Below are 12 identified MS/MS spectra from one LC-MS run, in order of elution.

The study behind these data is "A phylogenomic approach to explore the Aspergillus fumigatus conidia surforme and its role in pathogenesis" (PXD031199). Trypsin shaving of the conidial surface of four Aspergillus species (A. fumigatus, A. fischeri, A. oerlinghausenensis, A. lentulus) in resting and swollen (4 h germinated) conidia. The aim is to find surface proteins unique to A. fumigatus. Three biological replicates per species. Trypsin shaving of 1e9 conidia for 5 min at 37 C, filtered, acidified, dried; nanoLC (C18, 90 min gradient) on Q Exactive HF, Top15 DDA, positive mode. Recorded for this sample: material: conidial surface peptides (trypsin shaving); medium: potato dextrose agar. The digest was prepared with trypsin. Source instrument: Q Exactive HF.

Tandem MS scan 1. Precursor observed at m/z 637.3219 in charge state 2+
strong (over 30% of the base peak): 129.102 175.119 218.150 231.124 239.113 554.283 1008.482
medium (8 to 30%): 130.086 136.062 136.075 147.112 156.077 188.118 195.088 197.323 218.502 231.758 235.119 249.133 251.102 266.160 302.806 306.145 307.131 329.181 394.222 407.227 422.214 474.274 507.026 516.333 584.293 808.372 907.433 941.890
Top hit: KHTVGSSTEEAK (90%)
Elemental formula: C52H88N16O21
Protein: LEA domain protein (ALT_1639, A0AAN5YR63)
Fragment annotation: 147.11 is y(1) +K; 218.15 is y(2) +A; 808.37 is y(8); 907.43 is y(9) +V; 1008.48 is y(10) +T; 266.16 is b(2) +KH; 129.10 is y(1)-H2O; 130.09 is y(1)-NH3; 329.18 is y(3)-H2O; 249.13 is b(2)-NH3

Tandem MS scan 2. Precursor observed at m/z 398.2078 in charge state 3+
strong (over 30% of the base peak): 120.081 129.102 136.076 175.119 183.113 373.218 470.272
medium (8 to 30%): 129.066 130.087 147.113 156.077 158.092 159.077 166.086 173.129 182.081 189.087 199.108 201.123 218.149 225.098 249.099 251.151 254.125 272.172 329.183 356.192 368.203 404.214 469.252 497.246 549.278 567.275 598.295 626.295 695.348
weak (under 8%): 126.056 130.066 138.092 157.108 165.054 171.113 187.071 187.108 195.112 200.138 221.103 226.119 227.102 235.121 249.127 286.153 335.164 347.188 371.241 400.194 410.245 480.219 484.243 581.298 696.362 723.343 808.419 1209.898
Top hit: PNREPEPPTR (99%)
Elemental formula: C50H81N17O17
Fragment annotation: 175.12 is y(1) +R; 373.22 is y(3) +PT; 470.27 is y(4) +P; 696.36 is y(6) +PE; 368.20 is b(3) +PNR; 497.25 is b(4) +E; 249.13 is b(4)++; 723.34 is b(6) +PE; 157.11 is y(1)-H2O; 158.09 is y(1)-NH3; 356.19 is y(3)-NH3; 581.30 is y(5)-H2O; 480.22 is b(4)-NH3; 469.25 is a(4); 695.35 is a(6); 400.19 is int(NRE)

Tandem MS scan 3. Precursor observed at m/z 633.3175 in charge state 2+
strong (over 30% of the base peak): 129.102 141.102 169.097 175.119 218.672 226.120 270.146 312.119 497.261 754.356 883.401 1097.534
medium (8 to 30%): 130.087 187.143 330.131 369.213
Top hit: PATLEQENHAR (99%)
Elemental formula: C52H84N18O19
Protein: Sterol 24-C-methyltransferase (ALT_4973, A0AAN4PJ58)
Fragment annotation: 175.12 is y(1) +R; 497.26 is y(4) +NHA; 754.36 is y(6) +QE; 1097.53 is y(9) +TLE; 169.10 is b(2) +PA; 270.15 is b(3) +T; 883.40 is b(8); 141.10 is a(2)

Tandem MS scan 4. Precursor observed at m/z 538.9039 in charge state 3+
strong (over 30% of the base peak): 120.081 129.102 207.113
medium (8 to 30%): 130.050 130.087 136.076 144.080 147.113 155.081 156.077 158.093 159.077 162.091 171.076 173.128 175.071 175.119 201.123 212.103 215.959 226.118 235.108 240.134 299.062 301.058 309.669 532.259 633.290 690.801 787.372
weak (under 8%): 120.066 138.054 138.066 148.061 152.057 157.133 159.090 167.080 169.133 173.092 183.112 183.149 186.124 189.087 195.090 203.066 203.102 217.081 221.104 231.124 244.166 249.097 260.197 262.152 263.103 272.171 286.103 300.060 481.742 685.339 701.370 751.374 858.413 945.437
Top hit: SFDSDTSAADAERSR (99%)
Elemental formula: C63H99N21O29
Fragment annotation: 175.12 is y(1) +R; 262.15 is y(2) +S; 309.67 is y(5)++ +AER; 481.74 is y(9)++; 532.26 is y(10)++ +T; 633.29 is y(12)++ +SD; 690.80 is y(13)++ +D; 235.11 is b(2) +SF; 158.09 is y(1)-NH3; 787.37 is y(7)-NH3; 858.41 is y(8)-NH3; 945.44 is y(9)-NH3; 207.11 is a(2); 120.08 is immonium F

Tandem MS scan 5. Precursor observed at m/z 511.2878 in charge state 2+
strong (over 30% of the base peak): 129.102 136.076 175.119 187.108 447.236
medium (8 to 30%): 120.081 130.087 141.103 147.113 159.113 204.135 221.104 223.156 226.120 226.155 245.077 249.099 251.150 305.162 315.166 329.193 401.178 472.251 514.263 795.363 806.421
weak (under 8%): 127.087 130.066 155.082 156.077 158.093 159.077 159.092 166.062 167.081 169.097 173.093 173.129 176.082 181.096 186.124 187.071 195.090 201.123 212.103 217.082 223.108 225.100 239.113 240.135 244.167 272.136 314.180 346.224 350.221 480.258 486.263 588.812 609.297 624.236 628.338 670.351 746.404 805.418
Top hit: KFETAIQGK (98%)
Elemental formula: C46H76N12O14
Protein: Hydrophobic surface binding protein A-domain-containing protein (ALT_0314, A0AAN6BRX2)
Fragment annotation: 147.11 is y(1) +K; 204.14 is y(2) +G; 746.40 is y(7); 447.24 is y(8)++ +F; 129.10 is y(1)-H2O; 130.09 is y(1)-NH3; 186.12 is y(2)-H2O; 187.11 is y(2)-NH3; 314.18 is y(3)-H2O; 315.17 is y(3)-NH3; 120.08 is immonium F

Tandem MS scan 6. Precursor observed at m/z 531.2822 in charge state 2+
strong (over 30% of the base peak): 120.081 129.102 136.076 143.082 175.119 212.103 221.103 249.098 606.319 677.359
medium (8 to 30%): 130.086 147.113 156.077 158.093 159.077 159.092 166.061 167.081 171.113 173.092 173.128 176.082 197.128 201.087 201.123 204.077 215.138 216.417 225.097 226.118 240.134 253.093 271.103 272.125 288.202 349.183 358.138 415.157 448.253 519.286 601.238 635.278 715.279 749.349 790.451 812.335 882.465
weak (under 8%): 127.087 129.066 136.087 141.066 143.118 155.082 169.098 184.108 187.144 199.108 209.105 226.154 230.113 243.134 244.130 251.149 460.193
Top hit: AAEIASAVSSR (99%)
Elemental formula: C43H76N14O17
Fragment annotation: 175.12 is y(1) +R; 349.18 is y(3) +SS; 448.25 is y(4) +V; 519.29 is y(5) +A; 606.32 is y(6) +S; 677.36 is y(7) +A; 790.45 is y(8) +I; 143.08 is b(2) +AA; 272.13 is b(3) +E; 158.09 is y(1)-NH3; 244.13 is a(3); 212.10 is int(ASA-H2O); 230.11 is int(ASA)

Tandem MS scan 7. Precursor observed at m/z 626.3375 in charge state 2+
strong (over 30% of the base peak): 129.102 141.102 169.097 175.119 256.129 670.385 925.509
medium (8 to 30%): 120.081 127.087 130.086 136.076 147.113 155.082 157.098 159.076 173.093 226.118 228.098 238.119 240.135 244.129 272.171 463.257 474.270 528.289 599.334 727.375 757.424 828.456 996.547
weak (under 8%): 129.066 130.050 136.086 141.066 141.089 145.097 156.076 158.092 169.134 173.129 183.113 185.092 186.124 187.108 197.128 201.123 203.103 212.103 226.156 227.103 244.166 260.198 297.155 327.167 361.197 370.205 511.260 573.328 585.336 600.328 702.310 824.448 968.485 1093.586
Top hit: ASPAPASPVVAER (99%)
Elemental formula: C54H90N16O18
Fragment annotation: 175.12 is y(1) +R; 474.27 is y(4) +VAE; 573.33 is y(5) +V; 670.39 is y(6) +P; 757.42 is y(7) +S; 828.46 is y(8) +A; 925.51 is y(9) +P; 463.26 is y(9)++; 996.55 is y(10) +A; 1093.59 is y(11) +P; 159.08 is b(2) +AS; 256.13 is b(3) +P; 327.17 is b(4) +A; 158.09 is y(1)-NH3; 370.21 is y(7)-H2O++; 141.07 is b(2)-H2O; 238.12 is b(3)-H2O; 240.14 is int(APA)

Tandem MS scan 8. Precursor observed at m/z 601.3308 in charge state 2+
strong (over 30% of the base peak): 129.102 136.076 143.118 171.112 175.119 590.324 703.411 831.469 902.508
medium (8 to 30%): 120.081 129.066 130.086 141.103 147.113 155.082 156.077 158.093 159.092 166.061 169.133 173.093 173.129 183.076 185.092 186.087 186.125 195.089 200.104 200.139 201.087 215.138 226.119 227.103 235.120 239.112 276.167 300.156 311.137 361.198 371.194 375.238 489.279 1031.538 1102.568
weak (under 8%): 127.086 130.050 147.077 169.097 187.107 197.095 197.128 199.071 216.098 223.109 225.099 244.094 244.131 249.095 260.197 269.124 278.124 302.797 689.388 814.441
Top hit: VAEAQLTNVTR (99%)
Elemental formula: C50H88N16O18
Fragment annotation: 175.12 is y(1) +R; 276.17 is y(2) +T; 375.24 is y(3) +V; 489.28 is y(4) +N; 590.32 is y(5) +T; 703.41 is y(6) +L; 831.47 is y(7) +Q; 902.51 is y(8) +A; 1031.54 is y(9) +E; 171.11 is b(2) +VA; 300.16 is b(3) +E; 371.19 is b(4) +A; 158.09 is y(1)-NH3; 814.44 is y(7)-NH3; 143.12 is a(2)

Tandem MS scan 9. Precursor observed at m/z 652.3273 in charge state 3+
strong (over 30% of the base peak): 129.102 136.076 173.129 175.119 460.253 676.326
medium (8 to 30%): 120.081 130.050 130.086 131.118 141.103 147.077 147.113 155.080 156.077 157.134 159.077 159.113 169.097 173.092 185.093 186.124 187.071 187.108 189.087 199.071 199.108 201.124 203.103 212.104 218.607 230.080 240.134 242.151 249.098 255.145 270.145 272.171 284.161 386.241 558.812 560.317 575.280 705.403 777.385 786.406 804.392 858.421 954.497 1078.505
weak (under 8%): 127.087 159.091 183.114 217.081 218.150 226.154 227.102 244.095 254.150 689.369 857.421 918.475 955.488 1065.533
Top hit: LQNLHVSSGENVTDTSPR as its M+1 isotope (90%)
Elemental formula: C80H132N26O31
Fragment annotation: 175.12 is y(1) +R; 272.17 is y(2) +P; 460.25 is y(4) +TS; 575.28 is y(5) +D; 676.33 is y(6) +T; 242.15 is b(2) +LQ; 705.40 is b(6); 1065.53 is b(10); 255.15 is y(2)-NH3; 918.48 is b(9)-H2O

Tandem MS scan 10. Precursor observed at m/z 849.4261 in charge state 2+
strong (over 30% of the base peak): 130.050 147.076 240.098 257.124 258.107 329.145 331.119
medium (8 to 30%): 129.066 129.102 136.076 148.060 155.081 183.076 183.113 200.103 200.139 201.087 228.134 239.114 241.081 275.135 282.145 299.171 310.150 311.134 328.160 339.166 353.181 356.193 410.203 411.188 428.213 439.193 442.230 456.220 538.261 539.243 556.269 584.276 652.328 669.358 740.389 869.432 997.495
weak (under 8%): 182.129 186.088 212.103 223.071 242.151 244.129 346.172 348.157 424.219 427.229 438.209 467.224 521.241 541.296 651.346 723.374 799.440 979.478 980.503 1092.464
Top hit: QVAEQLAEQVQQAQQ (99%)
Elemental formula: C70H116N22O27
Fragment annotation: 147.08 is y(1) +Q; 275.14 is y(2) +Q; 346.17 is y(3) +A; 228.13 is b(2) +QV; 299.17 is b(3) +A; 428.21 is b(4) +E; 556.27 is b(5) +Q; 669.36 is b(6) +L; 740.39 is b(7) +A; 869.43 is b(8) +E; 997.50 is b(9) +Q; 129.07 is y(1)-H2O; 130.05 is y(1)-NH3; 257.12 is y(2)-H2O; 258.11 is y(2)-NH3; 328.16 is y(3)-H2O; 329.15 is y(3)-NH3; 456.22 is y(4)-H2O; 282.15 is b(3)-NH3; 410.20 is b(4)-H2O; 411.19 is b(4)-NH3; 538.26 is b(5)-H2O; 539.24 is b(5)-NH3; 651.35 is b(6)-H2O; 652.33 is b(6)-NH3; 979.48 is b(9)-H2O; 200.14 is a(2); 183.08 is int(AE-H2O); 200.10 is int(QA); 201.09 is int(AE); 242.15 is int(QL); 356.19 is int(QVQ); 427.23 is int(VQQA); 442.23 is int(AEQL)

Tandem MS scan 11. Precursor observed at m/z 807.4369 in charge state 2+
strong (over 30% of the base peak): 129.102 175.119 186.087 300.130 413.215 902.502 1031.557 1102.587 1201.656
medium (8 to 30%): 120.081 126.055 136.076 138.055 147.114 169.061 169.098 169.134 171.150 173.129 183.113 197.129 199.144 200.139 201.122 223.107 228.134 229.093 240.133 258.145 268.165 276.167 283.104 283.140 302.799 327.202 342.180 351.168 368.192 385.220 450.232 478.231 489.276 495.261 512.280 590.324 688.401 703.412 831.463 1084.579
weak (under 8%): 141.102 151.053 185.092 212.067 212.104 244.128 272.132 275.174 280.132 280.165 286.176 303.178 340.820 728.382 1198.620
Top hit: ANNLVAEAQLTNVTR (99%)
Elemental formula: C67H116N22O24
Fragment annotation: 175.12 is y(1) +R; 276.17 is y(2) +T; 489.28 is y(4) +NV; 590.32 is y(5) +T; 703.41 is y(6) +L; 831.46 is y(7) +Q; 902.50 is y(8) +A; 1031.56 is y(9) +E; 1102.59 is y(10) +A; 1201.66 is y(11) +V; 186.09 is b(2) +AN; 300.13 is b(3) +N; 413.22 is b(4) +L; 512.28 is b(5) +V; 1084.58 is y(10)-H2O; 169.06 is b(2)-NH3; 283.10 is b(3)-NH3; 495.26 is b(5)-NH3; 272.13 is a(3); 385.22 is a(4); 173.13 is int(VT-CO); 183.11 is int(VT-H2O); 200.14 is int(NL-CO); 201.12 is int(VT); 228.13 is int(NL); 229.09 is int(NN); 327.20 is int(NLV); 342.18 is int(NNL)

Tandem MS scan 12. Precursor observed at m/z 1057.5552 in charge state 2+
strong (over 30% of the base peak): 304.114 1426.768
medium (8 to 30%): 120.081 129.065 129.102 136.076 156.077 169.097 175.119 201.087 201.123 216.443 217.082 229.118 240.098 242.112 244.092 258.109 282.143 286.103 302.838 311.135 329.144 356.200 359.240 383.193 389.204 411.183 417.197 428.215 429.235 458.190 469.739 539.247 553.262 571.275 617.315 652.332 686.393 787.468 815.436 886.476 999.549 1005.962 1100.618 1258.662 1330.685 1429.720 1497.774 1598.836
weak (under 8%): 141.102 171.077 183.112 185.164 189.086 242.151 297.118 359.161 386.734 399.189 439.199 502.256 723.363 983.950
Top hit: STDLVTAPAGTTLAEANNVLR (99%)
Elemental formula: C89H152N26O33
Fragment annotation: 175.12 is y(1) +R; 686.39 is y(6); 815.44 is y(7) +E; 886.48 is y(8) +A; 999.55 is y(9) +L; 1100.62 is y(10) +T; 1258.66 is y(12) +GT; 1426.77 is y(14) +PA; 1497.77 is y(15) +A; 1598.84 is y(16) +T; 189.09 is b(2) +ST; 304.11 is b(3) +D; 417.20 is b(4) +L; 617.32 is b(6) +VT; 171.08 is b(2)-H2O; 286.10 is b(3)-H2O; 399.19 is b(4)-H2O; 389.20 is a(4); 129.07 is int(AG); 141.10 is int(AP-CO); 169.10 is int(AP); 183.11 is int(VT-H2O); 201.09 is int(AE); 201.12 is int(VT); 217.08 is int(TD); 229.12 is int(DL); 428.22 is int(PAGTT); 429.24 is int(TDLV)